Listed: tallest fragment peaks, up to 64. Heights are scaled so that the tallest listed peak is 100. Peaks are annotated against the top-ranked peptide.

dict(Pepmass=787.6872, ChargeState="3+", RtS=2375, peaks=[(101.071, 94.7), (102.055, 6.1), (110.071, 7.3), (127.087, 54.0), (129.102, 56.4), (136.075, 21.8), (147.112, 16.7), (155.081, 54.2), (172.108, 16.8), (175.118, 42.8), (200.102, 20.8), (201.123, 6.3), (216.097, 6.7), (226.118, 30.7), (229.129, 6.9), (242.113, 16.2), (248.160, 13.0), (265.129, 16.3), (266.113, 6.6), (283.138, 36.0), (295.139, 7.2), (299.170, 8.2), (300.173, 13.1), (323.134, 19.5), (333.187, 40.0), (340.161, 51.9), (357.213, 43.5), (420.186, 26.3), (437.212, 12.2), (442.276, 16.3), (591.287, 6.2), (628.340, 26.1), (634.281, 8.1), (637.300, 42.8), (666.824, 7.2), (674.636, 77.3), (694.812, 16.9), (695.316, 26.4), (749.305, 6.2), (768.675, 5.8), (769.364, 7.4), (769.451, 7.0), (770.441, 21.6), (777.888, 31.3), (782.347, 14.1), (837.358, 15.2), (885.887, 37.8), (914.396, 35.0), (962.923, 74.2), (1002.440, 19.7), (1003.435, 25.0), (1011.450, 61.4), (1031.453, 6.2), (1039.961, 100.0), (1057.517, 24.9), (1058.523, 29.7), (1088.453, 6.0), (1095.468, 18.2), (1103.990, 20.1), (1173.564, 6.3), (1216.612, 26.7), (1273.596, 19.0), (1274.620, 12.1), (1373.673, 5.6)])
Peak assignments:
175.118,y1
442.276,y4
628.340,y6
837.358,y16++
885.887,y17++
914.396,y18++
962.923,y19++
1011.450,y20++
1039.961,y21++
1103.990,y22++
768.675,y23+++
155.081,b2
283.138,b3
340.161,b4
437.212,b5
591.287,b7
1002.440,y20-H2O++
1031.453,y21-NH3++
1095.468,y22-NH3++
265.129,b3-H2O
266.113,b3-NH3
323.134,b4-NH3
420.186,b5-NH3
127.087,a2
226.118,PQ internal
101.071,imm. Q
102.055,imm. E
Putative peptide: GPQGPPGPPGDDGM(+15.99)RGEDGEIGPR - 0.45; GPQGPPGPP(+15.99)GDDGMRGEDGEIGPR - 0.40
Too few site-determining ions to place the modification firmly.
Source protein: Collagen alpha-1(XI) chain (COL11A1, P12107)
Taxon: Homo sapiens

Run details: The sample was prepared from Homo sapiens. Recorded for this sample: method: strong cation exchange fractionation; extract: strong cation exchange peptide fraction; fraction: SCX fraction 4. Cleavage enzyme: trypsin. The experiment used HCD for fragmentation.